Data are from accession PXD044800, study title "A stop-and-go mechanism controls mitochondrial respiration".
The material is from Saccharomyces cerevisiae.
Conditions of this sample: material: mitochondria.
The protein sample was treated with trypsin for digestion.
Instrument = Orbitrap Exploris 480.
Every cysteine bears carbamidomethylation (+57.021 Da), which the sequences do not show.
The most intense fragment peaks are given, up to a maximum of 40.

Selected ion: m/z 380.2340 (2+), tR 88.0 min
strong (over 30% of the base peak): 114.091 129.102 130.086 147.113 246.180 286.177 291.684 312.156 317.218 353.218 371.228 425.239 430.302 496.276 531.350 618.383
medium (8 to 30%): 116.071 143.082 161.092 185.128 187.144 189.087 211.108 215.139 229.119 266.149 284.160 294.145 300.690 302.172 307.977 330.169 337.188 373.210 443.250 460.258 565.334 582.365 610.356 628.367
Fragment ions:
114.091  a1
129.102  y1-18
130.086  y1-17
147.113  y1
161.092  internal-ST-28
185.128  internal-LA
187.144  internal-TL-28
189.087  internal-ST
211.108  b2-18
215.139  internal-TL
229.119  b2
246.180  y2
286.177  internal-TLA
300.690  y6-18^2
302.172  a3
312.156  b3-18
317.218  y3
330.169  b3
371.228  precursor-18^2
373.210  internal-STLA
425.239  b4-18
430.302  y4
443.250  b4
496.276  b5-18
531.350  y5
618.383  y6
Ranking:
- [+27.9949]-ISTLAVK (90%)
Modified residues: formylation on the N-terminus | Elemental formula: C34H62N8O11 | Matched intensity: 78% | Backbone bonds with an ion: 6 of 6 | Source protein: Cytochrome b-c1 complex subunit 2, mitochondrial (QCR2, P07257)